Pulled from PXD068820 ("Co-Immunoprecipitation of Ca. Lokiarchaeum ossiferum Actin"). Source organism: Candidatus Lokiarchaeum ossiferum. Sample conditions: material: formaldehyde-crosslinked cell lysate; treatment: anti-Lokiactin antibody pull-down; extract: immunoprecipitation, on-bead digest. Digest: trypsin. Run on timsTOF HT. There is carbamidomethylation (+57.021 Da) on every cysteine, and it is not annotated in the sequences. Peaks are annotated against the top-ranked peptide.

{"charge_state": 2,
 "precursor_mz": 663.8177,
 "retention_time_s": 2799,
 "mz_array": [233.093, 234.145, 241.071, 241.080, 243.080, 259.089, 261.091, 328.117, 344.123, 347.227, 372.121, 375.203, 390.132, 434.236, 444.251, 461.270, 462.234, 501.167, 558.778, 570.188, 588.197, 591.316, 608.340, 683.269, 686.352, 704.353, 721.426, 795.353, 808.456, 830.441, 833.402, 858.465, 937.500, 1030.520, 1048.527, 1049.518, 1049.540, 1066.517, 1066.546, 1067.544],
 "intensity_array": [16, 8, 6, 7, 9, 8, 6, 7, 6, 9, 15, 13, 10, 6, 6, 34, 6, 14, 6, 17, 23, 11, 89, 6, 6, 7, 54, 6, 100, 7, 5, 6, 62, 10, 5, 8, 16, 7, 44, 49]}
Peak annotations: 234.145 [y2 +SK]; 347.227 [y3 +L]; 461.270 [y4 +N]; 608.340 [y5 +F]; 721.426 [y6 +L]; 808.456 [y7 +S]; 937.500 [y8 +E]; 1066.546 [y9 +E]; 261.091 [b2 +EM]; 390.132 [b3 +E]; 444.251 [y4-NH3]; 591.316 [y5-NH3]; 1048.527 [y9-H2O]; 1049.518 [y9-NH3]; 243.080 [b2-H2O]; 372.121 [b3-H2O]; 501.167 [b4-H2O]; 588.197 [b5-H2O]; 233.093 [a2]; 375.203 [int. LFN]; 462.234 [int. SLFN]; 1067.544 [y9+i]
Likeliest peptide: EMEESLFNLSK, firm
PTMs: none; Molecular formula: C57H91N13O21S; Theoretical neutral mass: 1325.6173 Da; Bond coverage: 8 of 10; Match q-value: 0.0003; Stretches of unproven order: E1-M2, S10-K11